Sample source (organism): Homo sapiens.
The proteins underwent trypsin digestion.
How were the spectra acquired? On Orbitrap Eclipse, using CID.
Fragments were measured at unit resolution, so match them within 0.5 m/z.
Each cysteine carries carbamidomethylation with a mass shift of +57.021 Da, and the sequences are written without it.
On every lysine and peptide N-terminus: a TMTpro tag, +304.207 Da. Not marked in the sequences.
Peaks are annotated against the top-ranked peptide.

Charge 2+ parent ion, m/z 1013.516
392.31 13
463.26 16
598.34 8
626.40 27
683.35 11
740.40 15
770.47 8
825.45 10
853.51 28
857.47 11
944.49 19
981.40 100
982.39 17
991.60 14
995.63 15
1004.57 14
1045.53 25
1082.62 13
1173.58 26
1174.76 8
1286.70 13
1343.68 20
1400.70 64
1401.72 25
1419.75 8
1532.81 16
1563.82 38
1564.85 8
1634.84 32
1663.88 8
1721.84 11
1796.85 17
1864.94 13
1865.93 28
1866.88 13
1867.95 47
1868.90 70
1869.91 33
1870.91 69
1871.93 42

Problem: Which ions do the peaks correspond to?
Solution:
- b7, 981.40
- y13, 1400.70
- y14, 1563.82
- y15, 1634.84
- b6, 853.51
- b3, 626.40
- y10, 1173.58
- y9, 1045.53
- y12, 1343.68
- y8, 944.49
- b7 iso1, 982.39
- b2, 463.26
- b12, 1532.81
- b5, 740.40
- p-H2O²⁺, 1004.57
- b1, 392.31
- y11, 1286.70
- b8, 1082.62
- b4, 683.35
- y7, 857.47
- a6, 825.45
- y6, 770.47
- b13, 1663.88
- a3, 598.34
- b11, 1419.75
- y10 iso1, 1174.76
- y14 iso1, 1564.85

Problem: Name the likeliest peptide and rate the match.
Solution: SAYGGLQTSSYLMSTR (confidence 99%)

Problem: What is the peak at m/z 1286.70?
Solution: m/z 1286.70 is due to y11, that is, the last 11 residues (LQTSSYLMSTR), charge 1+.

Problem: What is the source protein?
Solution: Neurofilament light polypeptide (NEFL, P07196), residues 422 to 437.